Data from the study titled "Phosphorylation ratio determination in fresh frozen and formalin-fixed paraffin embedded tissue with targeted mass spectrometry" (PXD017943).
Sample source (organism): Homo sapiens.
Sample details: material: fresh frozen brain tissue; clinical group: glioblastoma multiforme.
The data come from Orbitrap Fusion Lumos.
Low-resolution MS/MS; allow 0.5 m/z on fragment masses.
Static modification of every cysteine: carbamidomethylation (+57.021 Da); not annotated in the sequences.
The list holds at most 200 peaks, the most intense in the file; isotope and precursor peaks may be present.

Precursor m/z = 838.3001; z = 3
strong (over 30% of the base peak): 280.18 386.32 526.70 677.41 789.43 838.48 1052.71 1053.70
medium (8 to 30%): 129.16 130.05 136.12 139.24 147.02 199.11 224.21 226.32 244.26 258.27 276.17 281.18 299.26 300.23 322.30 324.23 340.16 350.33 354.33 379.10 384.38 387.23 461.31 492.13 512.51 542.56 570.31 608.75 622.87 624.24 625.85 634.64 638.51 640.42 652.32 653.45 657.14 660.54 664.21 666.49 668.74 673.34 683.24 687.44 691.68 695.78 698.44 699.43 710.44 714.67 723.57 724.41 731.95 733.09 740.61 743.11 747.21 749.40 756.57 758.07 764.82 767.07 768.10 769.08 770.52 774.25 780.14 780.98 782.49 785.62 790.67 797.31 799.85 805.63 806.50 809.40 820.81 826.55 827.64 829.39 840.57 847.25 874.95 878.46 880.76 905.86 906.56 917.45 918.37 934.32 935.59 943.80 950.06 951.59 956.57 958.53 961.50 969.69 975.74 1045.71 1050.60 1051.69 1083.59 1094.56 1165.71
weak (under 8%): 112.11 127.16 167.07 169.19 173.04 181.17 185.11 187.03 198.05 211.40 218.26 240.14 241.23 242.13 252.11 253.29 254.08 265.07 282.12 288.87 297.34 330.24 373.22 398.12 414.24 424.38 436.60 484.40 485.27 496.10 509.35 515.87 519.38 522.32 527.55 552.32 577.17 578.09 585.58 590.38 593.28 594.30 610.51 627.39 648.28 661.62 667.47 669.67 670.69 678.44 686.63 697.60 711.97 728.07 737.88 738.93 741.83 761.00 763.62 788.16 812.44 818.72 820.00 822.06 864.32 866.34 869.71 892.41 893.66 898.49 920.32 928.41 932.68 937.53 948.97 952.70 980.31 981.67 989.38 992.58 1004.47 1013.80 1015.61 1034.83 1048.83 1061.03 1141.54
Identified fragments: y1 (147.02), y2 (276.17), b3 (350.33), y4 (461.31), y5 (590.38), y6 (677.41), y6+i (678.44), y7-NH3 or b12²⁺ (789.43), y7 (806.50), y8 (935.59), y9 (1050.60)
Leading candidate: VLHCQFS(+79.97)DNS(+79.97)DDEESEGQEK, near certain
Precursor mass error: +0.4 ppm
Share of listed intensity explained: 11%
Bonds covered: 9 of 19
Species: Homo sapiens
Order not shown by the fragments: V1-H3, C4-D11, G17-Q18